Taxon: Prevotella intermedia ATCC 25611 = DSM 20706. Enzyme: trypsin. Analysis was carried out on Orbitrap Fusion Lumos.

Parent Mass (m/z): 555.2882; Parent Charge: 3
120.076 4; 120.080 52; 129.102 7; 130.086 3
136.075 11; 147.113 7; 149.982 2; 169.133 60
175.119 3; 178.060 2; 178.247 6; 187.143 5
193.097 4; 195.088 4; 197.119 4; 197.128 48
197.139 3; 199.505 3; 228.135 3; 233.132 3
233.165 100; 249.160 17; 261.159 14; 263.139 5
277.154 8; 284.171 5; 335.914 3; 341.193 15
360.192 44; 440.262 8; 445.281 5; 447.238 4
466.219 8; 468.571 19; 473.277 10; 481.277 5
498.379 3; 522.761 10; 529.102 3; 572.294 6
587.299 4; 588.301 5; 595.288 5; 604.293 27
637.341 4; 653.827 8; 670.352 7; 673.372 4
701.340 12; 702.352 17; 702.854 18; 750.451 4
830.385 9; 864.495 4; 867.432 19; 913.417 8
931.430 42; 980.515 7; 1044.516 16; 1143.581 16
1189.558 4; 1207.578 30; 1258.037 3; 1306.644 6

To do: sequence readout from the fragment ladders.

The uncharged mass of the precursor at m/z 555.2882 (3+) is 1662.843 Da.

The y series goes from the C-terminus, and its starting value is water plus a proton (19.018):
y1 147.113: +128.095 = K
y2 284.171: +137.058 = H
y3 341.193: +57.022 = G
y4 440.262: +99.069 = V
y5 587.299: +147.037 = M(+15.99)
y6 701.340: +114.041 = N
y7 830.385: +129.045 = E
y8 931.430: +101.045 = T
y9 1044.516: +113.086 = L/I
y10 1207.578: +163.062 = Y
y11 1306.644: +99.066 = V
End of the y ladder to MH+: 357.21 = a stretch that the mass alone does not identify

Reading, N- to C-terminus: [357.21 Da]VYLTENM(ox)VGHK (unresolved stretches are given as masses). L stands for leucine or isoleucine, which have the same mass.

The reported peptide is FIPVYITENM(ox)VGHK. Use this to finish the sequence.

FIP accounts for the 357.21 gap (calc. 357.205).
Peptide mass: 1662.844 Da (calculated).

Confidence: 99%
Peak assignments: 120.080 -> imm(F), 129.102 -> y1-H2O, 130.086 -> y1-NH3, 136.075 -> imm(Y), 147.113 -> y1, 169.133 -> PV-CO internal, 195.088 -> GH internal, 197.128 -> PV internal, 233.165 -> a2, 249.160 -> YI-CO internal, 261.159 -> b2, 263.139 -> VY internal, 277.154 -> YI internal, 284.171 -> y2, 341.193 -> y3, 360.192 -> PVY internal, 440.262 -> y4, 466.219 -> y8 2+, 468.571 -> y12 3+, 473.277 -> IPVY internal, 522.761 -> y9 2+, 572.294 -> y10-CH4SO 2+, 587.299 -> y5, 595.288 -> y10-H2O 2+, 604.293 -> y10 2+, 637.341 -> y6-CH4SO, 653.827 -> y11 2+, 670.352 -> y12-CH4SO 2+, 701.340 -> y6, 702.352 -> y12 2+, 702.854 -> y12 2+ 13C, 830.385 -> y7, 867.432 -> y8-CH4SO, 913.417 -> y8-H2O, 931.430 -> y8, 980.515 -> y9-CH4SO, 1044.516 -> y9, 1143.581 -> y10-CH4SO, 1189.558 -> y10-H2O, 1207.578 -> y10, 1306.644 -> y11